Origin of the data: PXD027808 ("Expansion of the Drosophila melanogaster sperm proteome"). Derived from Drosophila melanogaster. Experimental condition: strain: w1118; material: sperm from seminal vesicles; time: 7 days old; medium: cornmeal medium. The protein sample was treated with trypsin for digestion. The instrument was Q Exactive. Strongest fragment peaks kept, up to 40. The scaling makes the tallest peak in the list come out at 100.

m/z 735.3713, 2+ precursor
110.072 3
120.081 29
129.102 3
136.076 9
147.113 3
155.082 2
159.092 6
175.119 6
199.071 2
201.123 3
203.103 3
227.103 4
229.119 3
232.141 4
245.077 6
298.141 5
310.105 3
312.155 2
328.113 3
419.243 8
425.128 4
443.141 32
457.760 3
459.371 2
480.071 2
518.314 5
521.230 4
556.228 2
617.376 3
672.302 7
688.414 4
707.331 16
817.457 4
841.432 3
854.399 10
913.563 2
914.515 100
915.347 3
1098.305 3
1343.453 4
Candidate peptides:
- (pyro)-QSEDLPEAVVLMR: confident, 99%
Modifications: cyclisation to pyroglutamate on the N-terminus | Chemical formula: C63H104N16O22S | Theoretical neutral mass: 1468.7232 Da | Precursor mass error: +3.3 ppm | Explained intensity: 63% | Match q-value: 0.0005
Assigned peaks:
* 914.52 = y8
* 443.14 = b4
* 419.24 = y3
* 175.12 = y1
* 245.08 = internal-ED
* 298.14 = internal-PEA
* 518.31 = y4
* 688.41 = y6
* 817.46 = y7
* 227.10 = internal-PE
* 425.13 = b4-H2O
* 310.11 = b3-H2O
* 328.11 = b3
* 201.12 = internal-DL-CO
* 229.12 = internal-DL
* 457.76 = y8^2+
* 617.38 = y5
* 199.07 = b2
* 556.23 = b5